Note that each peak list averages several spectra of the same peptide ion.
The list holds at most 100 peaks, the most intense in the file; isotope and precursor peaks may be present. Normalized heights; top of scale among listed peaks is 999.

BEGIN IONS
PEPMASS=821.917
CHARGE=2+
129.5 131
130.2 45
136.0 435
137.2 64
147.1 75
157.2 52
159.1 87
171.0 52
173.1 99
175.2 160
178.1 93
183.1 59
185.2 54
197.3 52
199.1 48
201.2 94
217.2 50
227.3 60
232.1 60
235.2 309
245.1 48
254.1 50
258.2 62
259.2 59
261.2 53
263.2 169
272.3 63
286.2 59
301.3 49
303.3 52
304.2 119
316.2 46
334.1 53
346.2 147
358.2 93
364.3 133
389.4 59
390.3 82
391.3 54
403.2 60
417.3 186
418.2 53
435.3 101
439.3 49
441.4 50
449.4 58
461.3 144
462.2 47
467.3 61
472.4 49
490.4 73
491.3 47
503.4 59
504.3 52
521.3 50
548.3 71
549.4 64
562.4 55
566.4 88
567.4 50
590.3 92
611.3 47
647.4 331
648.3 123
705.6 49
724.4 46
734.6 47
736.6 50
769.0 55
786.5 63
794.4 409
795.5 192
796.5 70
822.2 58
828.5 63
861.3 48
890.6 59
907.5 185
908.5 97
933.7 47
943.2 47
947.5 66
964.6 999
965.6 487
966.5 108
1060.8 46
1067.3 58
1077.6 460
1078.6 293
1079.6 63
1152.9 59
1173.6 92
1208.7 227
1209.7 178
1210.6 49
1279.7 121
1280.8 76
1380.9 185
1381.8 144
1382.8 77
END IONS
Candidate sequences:
  YVTAMIGLFGEASQR	firm, 99%
Stretches of unproven order: Y1-V2
Peaks accounted for: 157.2 is y1-H2O, 175.2 is y1, 235.2 is a2, 245.1 is b2-H2O, 263.2 is b2, 286.2 is y2-NH3, 303.3 is y2, 346.2 is b3-H2O, 364.3 is b3, 390.3 is y3, 417.3 is b4-H2O, 418.2 is b4-H2O isotope, 435.3 is b4, 461.3 is y4, 462.2 is y4 isotope, 548.3 is b5-H2O, 566.4 is b5, 590.3 is y5, 647.4 is y6, 648.3 is y6 isotope, 736.6 is b7, 794.4 is y7, 795.5 is y7 isotope, 907.5 is y8, 908.5 is y8 isotope, 947.5 is y9-NH3, 964.6 is y9, 965.6 is y9 isotope, 1077.6 is y10, 1078.6 is y10 isotope, 1208.7 is y11, 1209.7 is y11 isotope, 1279.7 is y12, 1280.8 is y12 isotope, 1380.9 is y13, 1381.8 is y13 isotope

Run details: Sample source (organism): Zea mays. Precursor fragmentation: HCD. Fragment masses are of low resolution, good to about 0.5 m/z.